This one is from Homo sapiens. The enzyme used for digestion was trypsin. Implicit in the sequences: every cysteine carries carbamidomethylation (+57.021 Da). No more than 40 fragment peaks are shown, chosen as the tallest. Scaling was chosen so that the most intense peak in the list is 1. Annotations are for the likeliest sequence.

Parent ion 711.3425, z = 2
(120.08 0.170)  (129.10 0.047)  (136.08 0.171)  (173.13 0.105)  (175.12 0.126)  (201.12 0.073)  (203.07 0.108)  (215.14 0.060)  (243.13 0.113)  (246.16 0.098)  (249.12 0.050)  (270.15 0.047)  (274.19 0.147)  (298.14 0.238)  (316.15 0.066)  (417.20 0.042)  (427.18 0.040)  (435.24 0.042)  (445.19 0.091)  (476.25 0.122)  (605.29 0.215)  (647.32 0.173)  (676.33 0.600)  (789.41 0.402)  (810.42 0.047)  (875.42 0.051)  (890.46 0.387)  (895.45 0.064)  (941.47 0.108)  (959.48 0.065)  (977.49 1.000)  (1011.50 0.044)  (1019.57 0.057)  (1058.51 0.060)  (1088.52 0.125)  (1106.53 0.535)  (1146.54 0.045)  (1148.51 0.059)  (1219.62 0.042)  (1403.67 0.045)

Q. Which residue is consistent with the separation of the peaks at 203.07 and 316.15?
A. The spacing comes out at 113.08. That corresponds to leucine or isoleucine (L/I), residue mass 113.08.

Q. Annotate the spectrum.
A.
173.13: int(SL-CO)
175.12: y1
201.12: int(SL)
203.07: b2
215.14: int(TL)
243.13: int(LE)
246.16: y2
298.14: b3-H2O
316.15: b3
417.20: a4
427.18: b4-H2O
445.19: b4
476.25: y4
605.29: y5
676.33: y6
789.41: y7
890.46: y8
959.48: y9-H2O
977.49: y9
1088.52: y10-H2O
1106.53: y10
1219.62: y11

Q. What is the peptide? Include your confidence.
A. N[Deamidated]SLESTLAETEAR
ID confidence: secure
Alternatives: none found

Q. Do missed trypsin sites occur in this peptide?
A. Zero missed sites.

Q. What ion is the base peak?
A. m/z 977.49 corresponds to y9, i.e. the last 9 residues (STLAETEAR), charge 1+.

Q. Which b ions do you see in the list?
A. b2, b3 and b4.

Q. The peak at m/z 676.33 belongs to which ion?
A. That peak, m/z 676.33, is y6: the last 6 residues (AETEAR), charge 1+.